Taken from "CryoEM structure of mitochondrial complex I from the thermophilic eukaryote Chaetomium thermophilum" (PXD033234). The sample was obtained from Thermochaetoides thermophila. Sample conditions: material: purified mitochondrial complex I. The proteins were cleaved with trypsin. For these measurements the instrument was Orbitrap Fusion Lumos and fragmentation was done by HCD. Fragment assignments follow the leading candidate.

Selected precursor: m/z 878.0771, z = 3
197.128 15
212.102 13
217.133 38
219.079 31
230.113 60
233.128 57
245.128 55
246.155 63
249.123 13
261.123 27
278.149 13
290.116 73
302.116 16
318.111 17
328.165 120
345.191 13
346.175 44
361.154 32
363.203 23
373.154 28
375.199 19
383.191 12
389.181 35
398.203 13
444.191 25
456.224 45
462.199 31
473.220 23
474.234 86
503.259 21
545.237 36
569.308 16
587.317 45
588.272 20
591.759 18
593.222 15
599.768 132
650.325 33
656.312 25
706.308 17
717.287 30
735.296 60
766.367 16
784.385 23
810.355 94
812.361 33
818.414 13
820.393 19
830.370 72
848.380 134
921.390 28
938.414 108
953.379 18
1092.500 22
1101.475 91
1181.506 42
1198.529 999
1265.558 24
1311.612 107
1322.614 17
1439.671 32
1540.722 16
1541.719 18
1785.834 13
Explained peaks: {"246.155": "y2+", "375.199": "y3+", "503.259": "y4+", "650.325": "y5+", "810.355": "y6+", "938.414": "y7+", "1101.475": "y8+", "1198.529": "y9+", "599.768": "y9++", "1311.612": "y10+", "656.312": "y10++", "1439.671": "y11+", "1540.722": "y12+", "290.116": "b3+", "361.154": "b4+", "462.199": "b5+", "735.296": "b8+", "848.380": "b9+", "1092.500": "b11+", "921.390": "y7-NH3+", "1181.506": "y9-NH3+", "398.203": "b5-CH4SO+", "444.191": "b5-H2O+", "545.237": "b6-H2O+", "717.287": "b8-H2O+", "784.385": "b9-CH4SO+", "830.370": "b9-H2O+", "212.102": "int TQ-H2O", "217.133": "int PF-CO", "219.079": "int AM[Oxidation]", "230.113": "int TQ", "233.128": "int PY-CO", "245.128": "int PF", "249.123": "int FT", "261.123": "int PY", "328.165": "int PFT-H2O", "346.175": "int PFT", "383.191": "int GDLP", "389.181": "int PYQ", "474.234": "int PFTQ", "587.317": "int PFTQL", "1541.719": "y12+ iso1"}
Top hit: AAM[Oxidation]ATTGDLPFTQLPYQC[Carbamidomethyl]FQEAR - 0.99
PTMs: oxidation on M3 and carbamidomethylation on C18; Molecular formula: C115H174N30O37S2; Calculated monoisotopic mass: 2631.2098 Da; Precursor error: -0.1 ppm; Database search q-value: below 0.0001; Protein: Large ribosomal subunit protein mL38 (CTHT_0028920, G0S7V2); Residues: 104-126; Taxon: Chaetomium thermophilum; Neutral mass: 2631.209 Da; Stretches of unproven order: A1-M3, T6-D8, P10-F11, A22-R23